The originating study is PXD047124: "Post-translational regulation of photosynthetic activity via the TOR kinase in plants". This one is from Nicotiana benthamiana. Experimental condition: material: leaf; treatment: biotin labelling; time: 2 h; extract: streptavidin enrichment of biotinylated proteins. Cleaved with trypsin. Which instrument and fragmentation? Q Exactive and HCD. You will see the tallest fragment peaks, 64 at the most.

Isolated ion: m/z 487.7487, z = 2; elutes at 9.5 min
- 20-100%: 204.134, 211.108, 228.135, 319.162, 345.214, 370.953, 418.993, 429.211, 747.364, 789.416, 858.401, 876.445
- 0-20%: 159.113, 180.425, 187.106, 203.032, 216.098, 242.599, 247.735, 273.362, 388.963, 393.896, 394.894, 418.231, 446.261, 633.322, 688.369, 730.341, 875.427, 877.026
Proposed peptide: VQNTNVDGK (very strong)
Elemental formula: C39H67N13O16; Monoisotopic mass: 973.4829 Da; Precursor error: -0.0 ppm; Intensity explained: 50%; Bond coverage: 6 of 8; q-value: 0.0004; Measured neutral mass: 973.483 Da; Order not shown by the fragments: T4-N5, G8-K9
Annotated peaks: {"187.11": "y2-NH3", "204.13": "y2", "211.11": "b2-NH3", "216.10": "int NT", "228.14": "b2", "319.16": "y3", "418.23": "y4", "429.21": "y8-H2O++", "633.32": "y6", "730.34": "y7-NH3", "747.36": "y7", "858.40": "y8-NH3", "875.43": "y8"}